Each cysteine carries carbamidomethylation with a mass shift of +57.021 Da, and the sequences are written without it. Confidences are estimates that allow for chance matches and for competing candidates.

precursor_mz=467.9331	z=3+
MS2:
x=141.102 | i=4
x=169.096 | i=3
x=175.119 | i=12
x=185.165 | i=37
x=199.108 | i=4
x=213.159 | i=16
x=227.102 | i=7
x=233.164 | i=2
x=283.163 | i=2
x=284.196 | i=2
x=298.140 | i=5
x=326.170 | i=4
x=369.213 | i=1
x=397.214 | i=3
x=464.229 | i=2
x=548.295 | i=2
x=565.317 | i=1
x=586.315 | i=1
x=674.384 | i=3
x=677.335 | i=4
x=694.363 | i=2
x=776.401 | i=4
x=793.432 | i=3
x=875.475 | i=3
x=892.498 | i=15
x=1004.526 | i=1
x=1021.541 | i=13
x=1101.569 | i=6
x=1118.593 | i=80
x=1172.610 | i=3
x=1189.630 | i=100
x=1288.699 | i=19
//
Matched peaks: int. AP-CO at 141.102; int. AP at 169.096; y1 at 175.119; a2 at 185.165; int. PE-CO at 199.108; b2 at 213.159; int. PE at 227.102; y4²⁺ at 283.163; b3 at 284.196; int. APE at 298.140; int. PEV at 326.170; y6²⁺ at 397.214; y4-NH3 at 548.295; y4 at 565.317; y10-H2O²⁺ at 586.315; y5-NH3 at 677.335; y5 at 694.363; y6-NH3 at 776.401; y6 at 793.432; y7-NH3 at 875.475; y7 at 892.498; y8 at 1021.541; y9-NH3 at 1101.569; y9 at 1118.593; y10-NH3 at 1172.610; y10 at 1189.630; y11 at 1288.699
Proposed sequence: LVAPEVVEAYRR
Probability: 99%
Mods: none
Chemical formula: C63H104N18O18
Error: -0.1 ppm
Bond coverage: 9 of 11
From protein: RNA helicase (ddx-27, Q95XM9)
Species: Caenorhabditis elegans
Neutral mass: 1400.777 Da
Stretches of unproven order: A9-R11

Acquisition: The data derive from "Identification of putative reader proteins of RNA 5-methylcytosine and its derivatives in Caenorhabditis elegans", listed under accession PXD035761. Source species: Caenorhabditis elegans. Sample conditions: material: whole worm lysate, RNA bait pulldown; time: gravid adult; medium: NGM plates with E. coli HB101. The sample was digested using trypsin. The instrument used was Q Exactive. Where isotope peaks gave a fragment's charge, it was converted to its singly charged m/z.